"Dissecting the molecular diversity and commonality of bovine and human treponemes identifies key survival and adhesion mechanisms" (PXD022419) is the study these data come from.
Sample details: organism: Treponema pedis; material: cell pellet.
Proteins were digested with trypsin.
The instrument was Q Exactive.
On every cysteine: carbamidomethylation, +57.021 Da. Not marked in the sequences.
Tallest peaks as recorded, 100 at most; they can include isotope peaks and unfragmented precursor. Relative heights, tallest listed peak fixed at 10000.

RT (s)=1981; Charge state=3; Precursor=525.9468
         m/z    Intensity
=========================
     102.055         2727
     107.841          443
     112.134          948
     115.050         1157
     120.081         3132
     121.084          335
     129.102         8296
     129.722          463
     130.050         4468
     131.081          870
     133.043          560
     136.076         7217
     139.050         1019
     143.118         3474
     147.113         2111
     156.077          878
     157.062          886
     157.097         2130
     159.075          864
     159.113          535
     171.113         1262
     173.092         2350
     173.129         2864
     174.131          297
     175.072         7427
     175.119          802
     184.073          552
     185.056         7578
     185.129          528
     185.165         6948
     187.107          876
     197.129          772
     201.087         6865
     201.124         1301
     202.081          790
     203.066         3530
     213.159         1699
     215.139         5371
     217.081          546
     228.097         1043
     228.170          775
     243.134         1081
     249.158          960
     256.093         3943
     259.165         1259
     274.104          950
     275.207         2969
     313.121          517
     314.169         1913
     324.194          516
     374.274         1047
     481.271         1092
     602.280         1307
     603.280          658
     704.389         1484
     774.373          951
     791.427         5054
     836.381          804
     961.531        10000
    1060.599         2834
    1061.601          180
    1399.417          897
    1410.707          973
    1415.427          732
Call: DSAEIVGLSNSEVKK [confident, 99%]
PTMs: none
Calculated mass: 1574.8152 Da
Matched intensity: 45%
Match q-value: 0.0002
Stretches of unproven order: D1-S2, E4-I5, G7-L8, N10-E12
Assigned peaks: imm(E) = 102.055, y1-H2O = 129.102, y1 = 147.113, a2 = 175.072, b2-H2O = 185.056, b2 = 203.066, b3-H2O = 256.093, b3 = 274.104, y2 = 275.207, internal AEI = 314.169, y3 = 374.274, y9^2 = 481.271, y6 = 704.389, y7 = 791.427, y9 = 961.531, y10 = 1060.599, y10 iso1 = 1061.601